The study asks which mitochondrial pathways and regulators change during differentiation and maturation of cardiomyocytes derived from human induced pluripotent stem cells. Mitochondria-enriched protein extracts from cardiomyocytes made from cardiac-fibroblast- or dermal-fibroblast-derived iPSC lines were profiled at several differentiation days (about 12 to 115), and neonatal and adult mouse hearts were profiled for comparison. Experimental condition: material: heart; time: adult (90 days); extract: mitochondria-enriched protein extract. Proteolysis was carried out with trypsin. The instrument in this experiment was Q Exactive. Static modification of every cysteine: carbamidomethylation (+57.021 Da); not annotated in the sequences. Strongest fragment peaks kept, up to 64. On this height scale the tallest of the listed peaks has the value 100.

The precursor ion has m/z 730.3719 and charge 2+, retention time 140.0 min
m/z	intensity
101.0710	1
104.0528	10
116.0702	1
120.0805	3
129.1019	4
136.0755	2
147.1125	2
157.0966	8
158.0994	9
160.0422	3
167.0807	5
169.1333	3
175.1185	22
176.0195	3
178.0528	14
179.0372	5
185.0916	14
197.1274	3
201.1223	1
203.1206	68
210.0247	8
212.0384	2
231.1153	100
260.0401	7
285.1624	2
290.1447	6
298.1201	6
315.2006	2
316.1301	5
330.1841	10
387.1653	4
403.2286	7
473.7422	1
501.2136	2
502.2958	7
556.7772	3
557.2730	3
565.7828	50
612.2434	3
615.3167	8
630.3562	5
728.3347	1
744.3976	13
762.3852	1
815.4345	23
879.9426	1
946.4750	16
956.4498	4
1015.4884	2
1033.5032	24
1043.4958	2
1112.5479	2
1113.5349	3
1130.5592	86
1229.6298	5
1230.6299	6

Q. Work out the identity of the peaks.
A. {"175.1185": "y1 +R", "290.1447": "y2 +D", "403.2286": "y3 +I", "502.2958": "y4 +V", "630.3562": "y5 +Q", "744.3976": "y6 +N", "815.4345": "y7 +A", "946.4750": "y8 +M", "473.7422": "y8^2", "1033.5032": "y9 +S", "1130.5592": "y10 +P", "565.7828": "y10^2", "1229.6298": "y11 +V", "615.3167": "y11^2", "231.1153": "b2 +MV", "330.1841": "b3 +V", "1015.4884": "y9-18", "1112.5479": "y10-18", "1113.5349": "y10-17", "556.7772": "y10-18^2", "557.2730": "y10-17^2", "203.1206": "a2", "157.0966": "internal PS-28", "167.0807": "internal PS-18", "169.1333": "internal VP-28", "185.0916": "internal PS", "197.1274": "internal VP", "298.1201": "internal PSM-18", "316.1301": "internal PSM", "387.1653": "internal PSMA", "501.2136": "internal PSMAN", "101.0710": "immonium Q", "104.0528": "immonium M", "1230.6299": "y11+i"}

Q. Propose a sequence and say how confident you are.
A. MVVPSMANQVIDR
Confidence: very high

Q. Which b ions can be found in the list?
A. b2 and b3.

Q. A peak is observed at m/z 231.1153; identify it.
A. Ion: b2. m/z: 231.1153. Corresponds to the first 2 residues (MV), charge 1+.